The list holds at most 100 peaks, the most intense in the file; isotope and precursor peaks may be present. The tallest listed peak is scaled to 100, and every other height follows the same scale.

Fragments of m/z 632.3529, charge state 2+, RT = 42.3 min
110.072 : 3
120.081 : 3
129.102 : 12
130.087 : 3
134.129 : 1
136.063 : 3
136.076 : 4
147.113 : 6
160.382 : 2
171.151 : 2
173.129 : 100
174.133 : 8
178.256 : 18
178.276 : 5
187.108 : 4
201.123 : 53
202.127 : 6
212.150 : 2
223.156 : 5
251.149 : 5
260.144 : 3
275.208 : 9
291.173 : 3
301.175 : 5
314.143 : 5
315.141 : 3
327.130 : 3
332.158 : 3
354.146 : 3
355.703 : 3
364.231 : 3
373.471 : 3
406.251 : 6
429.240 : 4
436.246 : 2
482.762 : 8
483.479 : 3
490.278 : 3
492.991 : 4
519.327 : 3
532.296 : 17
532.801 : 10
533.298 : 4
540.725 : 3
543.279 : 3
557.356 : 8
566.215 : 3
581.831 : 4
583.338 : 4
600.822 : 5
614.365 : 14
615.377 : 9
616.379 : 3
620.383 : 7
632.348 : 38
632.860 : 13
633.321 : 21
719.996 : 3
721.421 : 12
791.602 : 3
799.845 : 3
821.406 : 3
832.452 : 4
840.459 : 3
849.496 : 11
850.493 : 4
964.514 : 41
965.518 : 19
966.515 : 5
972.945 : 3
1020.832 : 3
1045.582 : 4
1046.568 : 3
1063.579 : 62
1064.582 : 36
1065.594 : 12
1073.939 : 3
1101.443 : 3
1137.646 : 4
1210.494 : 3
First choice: TVVDQTTLMKK
Match probability: 99%
PTMs: none | Theoretical neutral mass: 1262.6904 Da | Mass error: +0.7 ppm | Explained intensity: 63% | Backbone bonds with an ion: 10 of 10 | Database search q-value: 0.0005 | Organism: Homo sapiens
Fragment ions: 129.102 (y1-18), 130.087 (y1-17), 147.113 (y1), 173.129 (a2), 174.133 (a2+i), 201.123 (b2), 202.127 (b2+i), 260.144 (MK internal), 275.208 (y2), 406.251 (y3), 482.762 (y8(2+)), 519.327 (y4), 532.296 (y9(2+)), 532.801 (y9(2+)+i), 533.298 (y9(2+)+2i), 543.279 (b5), 581.831 (y10(2+)), 620.383 (y5), 721.421 (y6), 832.452 (y7-17), 840.459 (b8-18), 849.496 (y7), 850.493 (y7+i), 964.514 (y8), 965.518 (y8+i), 966.515 (y8+2i), 1045.582 (y9-18), 1046.568 (y9-17), 1063.579 (y9), 1064.582 (y9+i)

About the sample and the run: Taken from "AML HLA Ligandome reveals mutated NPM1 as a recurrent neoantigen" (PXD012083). Organism of origin: Homo sapiens. Recorded for this sample: clinical group: acute myeloid leukemia; extract: HLA-bound peptides (immunoprecipitation). The workflow contained no protease digestion step. Fragmentation used: HCD.